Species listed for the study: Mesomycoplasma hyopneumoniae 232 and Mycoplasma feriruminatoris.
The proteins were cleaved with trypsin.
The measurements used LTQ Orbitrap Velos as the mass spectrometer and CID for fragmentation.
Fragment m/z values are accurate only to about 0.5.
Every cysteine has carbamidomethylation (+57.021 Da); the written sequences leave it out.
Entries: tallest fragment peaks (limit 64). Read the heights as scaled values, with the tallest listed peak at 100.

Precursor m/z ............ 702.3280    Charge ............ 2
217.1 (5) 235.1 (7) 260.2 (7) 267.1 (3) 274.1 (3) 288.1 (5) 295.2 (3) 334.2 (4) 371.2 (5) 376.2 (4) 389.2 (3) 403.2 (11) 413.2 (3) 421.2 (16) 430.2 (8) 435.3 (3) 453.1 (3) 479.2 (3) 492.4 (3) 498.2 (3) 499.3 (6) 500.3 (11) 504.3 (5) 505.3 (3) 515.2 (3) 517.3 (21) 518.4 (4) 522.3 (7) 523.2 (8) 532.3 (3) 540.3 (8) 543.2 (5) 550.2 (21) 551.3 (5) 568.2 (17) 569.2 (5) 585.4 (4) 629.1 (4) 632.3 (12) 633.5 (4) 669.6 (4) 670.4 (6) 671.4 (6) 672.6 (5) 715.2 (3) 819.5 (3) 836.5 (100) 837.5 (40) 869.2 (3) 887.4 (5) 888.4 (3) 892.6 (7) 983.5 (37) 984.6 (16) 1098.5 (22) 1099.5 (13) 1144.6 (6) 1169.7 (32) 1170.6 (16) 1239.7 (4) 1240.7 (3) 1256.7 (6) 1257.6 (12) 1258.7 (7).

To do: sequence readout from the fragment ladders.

The precursor sits at m/z 702.3280 with charge 2+, so the neutral mass is 1402.641 Da.

With water plus a proton (19.018) as the starting point, the y ladder from the C-terminus reads:
y2 260.2: +241.2 = possibly K/Q + L/I
y3 389.2: +129.0 = E
y4 517.3: +128.1 = K/Q
y5 632.3: +115.0 = D
y7 836.5: +204.2 = possibly F + G, or G + M(+15.99)
y8 983.5: +147.0 = F
y9 1098.5: +115.0 = D
y10 1169.7: +71.2 = A
y11 1256.7: +87.0 = S
The whole peptide (MH+) lies 146.9 above the last y ion, matching F

From a start of one proton (1.007), the b ions read from the N-terminal end:
b2 235.1: +234.1 = possibly A + Y, or F + S, or H + P, or M(+15.99) + S
b 421.2: +186.1 = possibly W, or A + D, or E + G, or S + V
b 568.2: +147.0 = F
b 715.2: +147.0 = F
b 887.4: +172.2 = possibly A + T, or D + G
b 1144.6: +257.2 = possibly A + W, or C(+57.02) + P, or E + K/Q, or R + T
b 1257.6: +113.0 = L/I
Last b ion to whole peptide (MH+, less water): 128.0 = K/Q

Joining the ladders at b 715.2 and y 632.3: 57.2 = G

Spectrum assigned to FSADFFGDQEIK (calc. 1402.640 Da). The steps do not tell L from I or K from Q, so the letters chosen there are not shown by the ladders.

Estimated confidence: firm
Peak annotations: 217.1 -> b2-H2O, 235.1 -> b2, 260.2 -> y2, 288.1 -> b3-H2O, 371.2 -> y3-H2O, 389.2 -> y3, 403.2 -> b4-H2O, 421.2 -> b4, 492.4 -> y8²⁺, 499.3 -> y4-H2O, 500.3 -> y4-NH3, 517.3 -> y4, 518.4 -> y4 13C, 540.3 -> a5, 550.2 -> b5-H2O, 568.2 -> b5, 569.2 -> b5 13C, 585.4 -> y10²⁺, 632.3 -> y5, 633.5 -> y5 13C, 715.2 -> b6, 819.5 -> y7-NH3, 836.5 -> y7, 837.5 -> y7 13C, 887.4 -> b8, 888.4 -> b8 13C, 983.5 -> y8, 984.6 -> y8 13C, 1098.5 -> y9, 1099.5 -> y9 13C, 1144.6 -> b10, 1169.7 -> y10, 1170.6 -> y10 13C, 1256.7 -> y11, 1257.6 -> b11, 1258.7 -> b11 13C